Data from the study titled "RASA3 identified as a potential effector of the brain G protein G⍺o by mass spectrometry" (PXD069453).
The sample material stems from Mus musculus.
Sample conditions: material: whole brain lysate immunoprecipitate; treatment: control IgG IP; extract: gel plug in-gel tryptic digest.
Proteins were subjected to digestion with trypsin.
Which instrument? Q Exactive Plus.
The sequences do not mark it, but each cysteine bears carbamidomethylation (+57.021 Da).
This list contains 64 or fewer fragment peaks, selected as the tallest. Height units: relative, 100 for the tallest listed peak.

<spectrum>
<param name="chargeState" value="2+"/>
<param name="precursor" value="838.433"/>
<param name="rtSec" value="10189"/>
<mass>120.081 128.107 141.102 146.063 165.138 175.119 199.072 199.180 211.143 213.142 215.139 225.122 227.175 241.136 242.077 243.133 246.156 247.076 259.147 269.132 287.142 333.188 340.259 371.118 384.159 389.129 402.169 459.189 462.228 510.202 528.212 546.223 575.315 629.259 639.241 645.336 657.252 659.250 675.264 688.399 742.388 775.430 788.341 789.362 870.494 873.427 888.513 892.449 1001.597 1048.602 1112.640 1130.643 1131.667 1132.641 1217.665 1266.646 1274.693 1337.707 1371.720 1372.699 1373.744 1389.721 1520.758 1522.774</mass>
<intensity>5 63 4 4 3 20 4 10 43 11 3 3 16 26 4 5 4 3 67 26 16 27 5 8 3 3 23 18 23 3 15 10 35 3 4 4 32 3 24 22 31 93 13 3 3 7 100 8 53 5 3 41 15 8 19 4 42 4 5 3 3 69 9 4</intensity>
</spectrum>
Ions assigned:
175.119: y1
246.156: y2
333.188: y3
462.228: y4
575.315: y5
688.399: y6
775.430: y7
888.513: y8
1001.597: y9
1130.643: y10
1217.665: y11
1274.693: y12
1389.721: y13
1520.758: y14
287.142: b2
402.169: b3
459.189: b4
546.223: b5
675.264: b6
788.341: b7
1371.720: y13-18
1372.699: y13-17
269.132: b2-18
384.159: b3-18
528.212: b5-18
657.252: b6-18
128.107: a1
259.147: a2
199.180: int. IL-28
215.139: int. EI-28
225.122: int. EI-18
227.175: int. IL
243.133: int. EI
247.076: int. MD
389.129: int. DGSE
Call: [Acetyl]-LMDGSEILSLLESAR, probability 80%